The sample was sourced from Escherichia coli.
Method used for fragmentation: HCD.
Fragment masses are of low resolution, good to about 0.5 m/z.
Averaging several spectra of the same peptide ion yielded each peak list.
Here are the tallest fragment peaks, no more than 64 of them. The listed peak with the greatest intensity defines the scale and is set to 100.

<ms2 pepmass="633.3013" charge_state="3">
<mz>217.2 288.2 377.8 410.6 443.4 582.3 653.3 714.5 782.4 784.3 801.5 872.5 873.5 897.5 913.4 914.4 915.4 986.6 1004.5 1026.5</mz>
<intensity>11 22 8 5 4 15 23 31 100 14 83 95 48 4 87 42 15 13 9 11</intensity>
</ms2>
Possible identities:
#1 MHGGAQAEMIASAPEEIR [90%]
Mods: none
Elemental formula: C78H128N24O27S2
Share of listed intensity explained: 89%
Bonds covered: 8 of 17
Protein match: DNA helicase IV (helD, P15038)
Position in protein: 365-382
Protein's organism: Escherichia coli
Order not shown by the fragments: M1-Q6, A13-E16, I17-R18
Peak labels: 288.2 = y2, 582.3 = b6, 653.3 = b7, 714.5 = y6, 782.4 = b8, 784.3 = y7-NH3, 801.5 = y7, 872.5 = y8, 873.5 = y8 13C, 913.4 = b9, 914.4 = b9 13C, 1026.5 = b10